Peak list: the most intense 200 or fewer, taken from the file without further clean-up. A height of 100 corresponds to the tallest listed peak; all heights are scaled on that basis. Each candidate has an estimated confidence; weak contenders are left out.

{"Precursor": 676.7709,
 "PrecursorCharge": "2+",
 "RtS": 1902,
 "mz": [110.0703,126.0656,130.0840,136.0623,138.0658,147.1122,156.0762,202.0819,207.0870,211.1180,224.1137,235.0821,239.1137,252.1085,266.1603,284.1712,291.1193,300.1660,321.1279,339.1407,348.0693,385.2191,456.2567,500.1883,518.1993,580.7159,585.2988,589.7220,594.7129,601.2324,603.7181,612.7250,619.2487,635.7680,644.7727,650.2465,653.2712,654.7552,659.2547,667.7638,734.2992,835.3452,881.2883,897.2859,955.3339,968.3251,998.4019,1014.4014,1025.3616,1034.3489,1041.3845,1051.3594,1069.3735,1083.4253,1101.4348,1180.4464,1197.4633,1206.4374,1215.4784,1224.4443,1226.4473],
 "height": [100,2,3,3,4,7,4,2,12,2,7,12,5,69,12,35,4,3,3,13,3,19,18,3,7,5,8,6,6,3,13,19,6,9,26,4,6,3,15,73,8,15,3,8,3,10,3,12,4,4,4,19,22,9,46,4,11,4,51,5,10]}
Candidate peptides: no confident match

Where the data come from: Cleaved with trypsin. Recorded on LTQ Orbitrap Elite.